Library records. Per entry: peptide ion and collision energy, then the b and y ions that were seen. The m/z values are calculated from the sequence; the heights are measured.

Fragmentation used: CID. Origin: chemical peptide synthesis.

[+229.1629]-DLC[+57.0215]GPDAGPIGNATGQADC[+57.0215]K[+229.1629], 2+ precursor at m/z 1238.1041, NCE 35
345.197;2 b1
376.276;2 y1
458.281;5 b2
536.306;34 y2
618.312;11 b3
651.333;7 y3
675.333;10 b4
722.370;8 y4
772.386;2 b5
850.429;3 y5
887.413;100 b6
900.941;1 y16^2
907.451;17 y6
929.452;1 y17^2
958.450;24 b7
1008.498;15 y7
1009.467;5 y18^2
1015.472;19 b8
1079.535;14 y8
1112.524;3 b9
1193.578;8 y9
1225.608;7 b10
1250.600;20 y10
1282.630;4 b11
1363.684;2 y11
1396.673;9 b12
1460.736;16 y12
1467.710;8 b13
1517.758;23 y13
1568.758;6 b14
1588.795;58 y14
1625.779;3 b15
1703.822;2 y15
1753.838;5 b16
1800.875;6 y16
1824.875;4 b17
1857.896;7 y17
1939.902;16 b18

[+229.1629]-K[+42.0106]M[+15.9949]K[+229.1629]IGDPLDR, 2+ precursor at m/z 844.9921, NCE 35
400.276;1 b1
500.283;100 y4
595.354;3 b6^2
672.331;2 y6
757.936;6 b9^2
785.415;1 y7
1017.653;2 b4
1189.702;71 b6
1514.865;11 b9

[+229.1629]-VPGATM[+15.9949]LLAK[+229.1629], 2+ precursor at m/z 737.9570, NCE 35
329.239;67 b1
376.276;16 y1
410.762;1 y5^2
426.291;2 b2
447.313;15 y2
483.313;1 b3
554.350;6 b4
560.397;12 y3
573.841;85 y9^2
655.398;4 b5
673.481;17 y4
802.433;6 b6
820.516;2 y5
915.517;3 b7
921.564;5 y6
992.601;2 y7
1028.601;6 b8
1049.623;2 y8
1099.638;9 b9
1146.675;100 y9

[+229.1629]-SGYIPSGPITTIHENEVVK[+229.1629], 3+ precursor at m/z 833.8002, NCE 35
317.202;1 b1
352.231;1 y4^2
374.224;2 b2
376.276;24 y1
475.344;28 y2
537.287;27 b3
542.303;36 y7^2
574.413;28 y3
598.845;5 y8^2
649.369;8 y9^2
650.371;100 b4
699.893;20 y10^2
703.455;16 y4
747.424;2 b5
756.435;2 y11^2
777.430;26 b13^2
804.962;4 y12^2
817.498;48 y5
841.951;8 b14^2
876.988;3 y14^2
891.477;26 b7
898.973;22 b15^2
925.515;40 y15^2
946.541;41 y6
963.494;41 b16^2
982.057;5 y16^2
1013.028;33 b17^2
1062.562;26 b18^2
1063.588;6 y17^2
1083.600;61 y7
1092.099;4 y18^2
1101.614;14 b9
1196.684;7 y8
1202.662;6 b10
1297.731;4 y9
1303.710;9 b11
1398.779;10 y10
1416.794;20 b12

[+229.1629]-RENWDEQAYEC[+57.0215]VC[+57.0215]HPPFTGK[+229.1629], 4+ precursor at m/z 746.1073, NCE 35
258.161;1 b2^2
315.182;2 b3^2
376.276;15 y1
386.271;2 b1
389.737;7 y5^2
391.541;2 y8^3
424.564;2 y9^3
433.297;6 y2
438.263;100 y6^2
465.735;32 b5^2
506.793;3 y7^2
515.314;2 b2
520.922;2 y11^3
530.256;8 b6^2
534.345;15 y3
575.276;4 y12^3
586.808;5 y8^2
594.286;6 b7^2
598.955;2 y13^3
629.804;12 b8^2
636.342;3 y9^2
641.641;3 y14^3
681.413;10 y4
702.970;14 b14^3
711.336;20 b9^2
716.357;13 y10^2
722.998;5 y16^3
735.321;12 b15^3
767.672;3 b16^3
775.857;10 b10^2
778.466;21 y5
780.879;4 y11^2
785.024;3 y17^3
815.436;1 b4
816.695;5 b17^3
823.038;2 y18^3
850.377;3 b18^3
855.873;4 b11^2
862.410;8 y12^2
869.385;5 b19^3
875.519;26 y6
897.929;4 y13^2
905.407;7 b12^2
930.463;5 b5
961.958;5 y14^2
985.422;27 b13^2
1012.578;5 y7
1026.479;15 y15^2
1053.952;56 b14^2
1059.506;1 b6
1151.004;2 b16^2
1177.033;3 y17^2
1187.564;2 b7
1234.054;2 y18^2

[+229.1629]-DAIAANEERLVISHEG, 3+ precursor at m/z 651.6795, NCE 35
342.141;7 y3
345.197;7 b1
429.173;11 y4
455.759;3 y8^2
520.280;13 y9^2
529.318;4 b3
542.257;7 y5
584.801;3 y10^2
600.355;16 b4
641.325;4 y6
656.857;8 b10^2
671.393;4 b5
677.341;1 y12^2
706.391;53 b11^2
712.860;1 y13^2
754.409;4 y7
762.933;97 b12^2
785.435;4 b6
804.921;4 y15^2
806.449;100 b13^2
874.978;21 b14^2
914.478;11 b7
1043.521;3 b8

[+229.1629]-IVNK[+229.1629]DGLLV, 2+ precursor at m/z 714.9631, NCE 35
343.254;9 b1
442.323;5 b2
457.315;4 b4^2
514.829;100 b5^2
516.303;1 y5
543.340;13 b6^2
543.840;5 y8^2
556.366;2 b3
599.882;51 b7^2
656.424;75 b8^2
873.561;4 y6
987.604;8 y7
1086.672;13 y8
1198.756;1 b7

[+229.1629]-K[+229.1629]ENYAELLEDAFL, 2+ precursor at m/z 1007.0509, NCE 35
587.428;2 b1
597.332;19 b6^2
653.874;29 b7^2
710.416;23 b8^2
716.471;2 b2
774.937;27 b9^2
830.514;2 b3
832.451;81 b10^2
867.969;100 b11^2
941.504;38 b12^2
993.577;1 b4
1064.614;4 b5
1193.657;7 b6
1306.741;6 b7
1419.825;4 b8
1548.867;2 b9